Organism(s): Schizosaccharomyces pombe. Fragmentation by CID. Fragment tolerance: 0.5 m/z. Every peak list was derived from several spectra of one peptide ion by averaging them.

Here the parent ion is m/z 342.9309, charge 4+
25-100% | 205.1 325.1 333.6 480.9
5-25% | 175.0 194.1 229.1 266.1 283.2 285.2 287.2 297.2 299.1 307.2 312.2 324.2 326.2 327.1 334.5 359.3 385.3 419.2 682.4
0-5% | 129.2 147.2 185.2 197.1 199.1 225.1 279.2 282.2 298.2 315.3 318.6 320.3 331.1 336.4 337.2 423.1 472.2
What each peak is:
480.9,b8++
205.1,y3++
325.1,b5++
175.0,y1
279.2,b2
Putative peptide: YDLTRPVDPHR - very high
Modified residues: none | Theoretical neutral mass: 1367.6946 Da | Intensity explained: 44% | Bonds covered: 4 of 10 | From protein: Cytosolic neutral trehalase (ntp1, O42893) | Protein positions: 654-664 | Taxon: Schizosaccharomyces pombe | Stretches of unproven order: Y1-D2, L3-R5, P6-D8, P9-H10